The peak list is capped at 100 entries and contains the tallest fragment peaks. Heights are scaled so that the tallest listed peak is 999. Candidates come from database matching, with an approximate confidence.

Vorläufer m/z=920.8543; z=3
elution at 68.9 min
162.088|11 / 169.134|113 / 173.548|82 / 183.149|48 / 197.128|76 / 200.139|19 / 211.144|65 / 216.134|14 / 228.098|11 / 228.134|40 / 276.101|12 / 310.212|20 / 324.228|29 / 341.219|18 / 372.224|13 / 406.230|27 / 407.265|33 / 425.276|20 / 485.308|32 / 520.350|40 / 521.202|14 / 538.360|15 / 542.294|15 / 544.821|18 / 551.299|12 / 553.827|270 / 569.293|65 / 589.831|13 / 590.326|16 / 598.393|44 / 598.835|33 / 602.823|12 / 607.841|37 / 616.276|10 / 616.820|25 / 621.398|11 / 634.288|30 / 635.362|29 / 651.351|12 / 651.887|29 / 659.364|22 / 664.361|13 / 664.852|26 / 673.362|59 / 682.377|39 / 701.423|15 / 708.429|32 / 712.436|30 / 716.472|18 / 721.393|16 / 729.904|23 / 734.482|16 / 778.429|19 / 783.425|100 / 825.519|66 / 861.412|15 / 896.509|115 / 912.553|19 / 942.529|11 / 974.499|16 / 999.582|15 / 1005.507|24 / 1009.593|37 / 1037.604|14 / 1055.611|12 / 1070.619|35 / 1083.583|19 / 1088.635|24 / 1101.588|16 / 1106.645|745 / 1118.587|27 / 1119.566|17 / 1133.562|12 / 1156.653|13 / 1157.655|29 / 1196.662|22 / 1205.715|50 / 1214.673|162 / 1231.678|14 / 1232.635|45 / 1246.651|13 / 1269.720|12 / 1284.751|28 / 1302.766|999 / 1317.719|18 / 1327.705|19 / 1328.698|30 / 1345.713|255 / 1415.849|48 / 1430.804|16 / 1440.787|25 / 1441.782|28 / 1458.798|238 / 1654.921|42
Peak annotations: 169.134: int PV-CO, 183.149: int LP-CO, 197.128: int PV, 200.139: int LN-CO, 211.144: int LP, 216.134: b2, 228.134: int LN, 276.101: int SGM, 310.212: int LPV, 324.228: int PLL, 341.219: int ILN, 372.224: b4, 406.230: y4, 407.265: int LPVP, 425.276: int PLLT, 485.308: b5, 520.350: int PVPLL, 538.360: int PLLTI, 544.821: y10-H2O++, 553.827: y10++, 569.293: y5, 598.393: b6, 598.835: b13-H2O++, 607.841: b13++, 621.398: int PVPLLT, 651.887: y12++, 664.361: y6-H2O, 664.852: b14-NH3++, 673.362: b14++, 682.377: y6, 701.423: int PLLTIY, 708.429: y13++, 712.436: b7, 721.393: b15-NH3++, 729.904: b15++, 778.429: b16++, 783.425: y7, 825.519: b8, 896.509: y8, 912.553: b9, 999.582: b10, 1009.593: y9, 1070.619: b11, 1088.635: y10-H2O, 1106.645: y10, 1157.655: b12, 1196.662: b13-H2O, 1205.715: y11, 1214.673: b13, 1284.751: y12-H2O, 1302.766: y12, 1317.719: a14, 1327.705: b14-H2O, 1328.698: b14-NH3, 1345.713: b14, 1415.849: y13, 1430.804: a15, 1440.787: b15-H2O, 1441.782: b15-NH3, 1458.798: b15, 1654.921: b17
Best match: SKGVILNISSASGMLPVPLLTIYSATK [high]
Modifications: none
Formula: C125H214N30O37S
Calculated monoisotopic mass: 2759.5507 Da
Error: -3.5 ppm
Share of listed intensity explained: 88%
Cleavages seen: 21 of 26
Protein match: Very-long-chain 3-oxoacyl-CoA reductase (Hsd17b12, O70503)
Protein positions: 180-206

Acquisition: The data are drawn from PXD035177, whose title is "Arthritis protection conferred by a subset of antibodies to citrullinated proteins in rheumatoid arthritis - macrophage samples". Species of origin: Mus musculus. Sample conditions: material: macrophage protein extract; treatment: LPS stimulation overnight; dose: 500 ng/ml LPS; extract: immunoprecipitation with biotinylated monoclonal antibody. Proteins were digested with trypsin. Fragmentation was carried out by HCD, with Orbitrap Fusion Lumos as the instrument.